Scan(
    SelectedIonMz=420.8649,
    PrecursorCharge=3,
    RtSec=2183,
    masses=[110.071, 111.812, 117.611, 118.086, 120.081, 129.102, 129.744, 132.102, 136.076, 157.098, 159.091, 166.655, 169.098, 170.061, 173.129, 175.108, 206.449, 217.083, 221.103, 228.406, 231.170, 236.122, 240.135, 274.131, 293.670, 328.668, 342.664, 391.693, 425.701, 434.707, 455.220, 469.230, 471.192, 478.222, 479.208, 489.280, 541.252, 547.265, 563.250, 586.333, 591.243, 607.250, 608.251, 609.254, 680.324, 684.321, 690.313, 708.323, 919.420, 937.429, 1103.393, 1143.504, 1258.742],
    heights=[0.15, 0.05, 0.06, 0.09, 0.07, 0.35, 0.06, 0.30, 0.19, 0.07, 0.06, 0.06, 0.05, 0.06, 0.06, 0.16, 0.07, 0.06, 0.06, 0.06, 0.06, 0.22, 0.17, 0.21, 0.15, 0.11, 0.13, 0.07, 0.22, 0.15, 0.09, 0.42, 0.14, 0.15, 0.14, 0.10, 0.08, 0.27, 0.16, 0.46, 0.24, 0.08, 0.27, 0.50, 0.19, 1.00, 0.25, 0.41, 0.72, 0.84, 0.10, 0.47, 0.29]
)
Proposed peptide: FRQDHPSSMGV, probability 0.99
PTMs: none; Formula: C53H81N17O17S; Matched intensity: 39%; Bonds covered: 7 of 10; Residues the ladder does not order: F1-R2, Q3-D4, P6-S7
Interpreted peaks: 110.07 is imm(H) | 118.09 is y1 | 120.08 is imm(F) | 157.10 is y2-H2O | 175.11 is y2 | 274.13 is b4²⁺ | 342.66 is b5²⁺ | 425.70 is b7-H2O²⁺ | 434.71 is b7²⁺ | 478.22 is b8²⁺ | 479.21 is y9²⁺ | 547.27 is b4 | 563.25 is b10-H2O²⁺ | 684.32 is b5 | 937.43 is b8-H2O | 1143.50 is b10

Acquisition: Sampled organism(s): Homo sapiens. Experimental condition: material: primary tumor tissue (large intestine); clinical group: colorectal adenocarcinoma; extract: HLA class I peptides (W6/32 immunoprecipitation). No digest: the peptides were measured without adding a protease. The peptides were measured on Orbitrap Ascend.